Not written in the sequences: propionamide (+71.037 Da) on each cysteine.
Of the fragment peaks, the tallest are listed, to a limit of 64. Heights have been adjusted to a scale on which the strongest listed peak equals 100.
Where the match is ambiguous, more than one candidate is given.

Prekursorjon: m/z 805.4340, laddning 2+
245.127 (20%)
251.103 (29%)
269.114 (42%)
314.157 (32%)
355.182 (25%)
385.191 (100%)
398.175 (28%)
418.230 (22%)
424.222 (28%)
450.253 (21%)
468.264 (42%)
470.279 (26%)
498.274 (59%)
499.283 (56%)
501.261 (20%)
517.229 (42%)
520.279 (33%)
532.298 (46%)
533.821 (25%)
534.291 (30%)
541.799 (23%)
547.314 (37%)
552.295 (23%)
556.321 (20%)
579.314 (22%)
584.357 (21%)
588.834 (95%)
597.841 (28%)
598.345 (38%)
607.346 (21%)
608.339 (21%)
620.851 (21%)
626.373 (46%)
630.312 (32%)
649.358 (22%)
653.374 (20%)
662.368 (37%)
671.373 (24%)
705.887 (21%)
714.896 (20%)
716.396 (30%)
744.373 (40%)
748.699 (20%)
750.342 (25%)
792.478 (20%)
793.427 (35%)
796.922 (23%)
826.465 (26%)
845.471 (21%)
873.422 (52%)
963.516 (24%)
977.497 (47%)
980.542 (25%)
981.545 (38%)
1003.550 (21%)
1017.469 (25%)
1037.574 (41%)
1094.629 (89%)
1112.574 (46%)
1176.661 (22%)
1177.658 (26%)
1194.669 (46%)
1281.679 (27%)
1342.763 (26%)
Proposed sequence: CPLLKPWALTFSY - very high, 99%
Modified residues: only the fixed ones
Molecular formula: C79H116N16O18S
Theoretical neutral mass: 1608.8374 Da
Precursor mass error: +9.9 ppm
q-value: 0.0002
Source protein: Fructose-bisphosphate aldolase A (ALDOA, P04075)
Species: Homo sapiens
Precursor neutral mass: 1608.853 Da
Residues the ladder does not order: C1-L3, P6-A8
Annotation: y2-H2O 251.10 | y2 269.11 | b3 385.19 | y3-H2O 398.18 | internal PWAL 468.26 | a4 470.28 | b4 498.27 | y4 517.23 | b9^2 547.31 | b10-H2O^2 588.83 | b10^2 597.84 | b10^2 iso1 598.35 | b5 626.37 | y5 630.31 | b11-H2O^2 662.37 | b11^2 671.37 | b12-H2O^2 705.89 | b12^2 714.90 | prec-NH3^2 796.92 | b8-NH3 963.52 | b8 980.54 | y9 1112.57 | b10-H2O 1176.66 | b10-NH3 1177.66 | b10 1194.67

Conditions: Source species: Homo sapiens. The proteins were cleaved with trypsin. Which instrument? timsTOF Pro.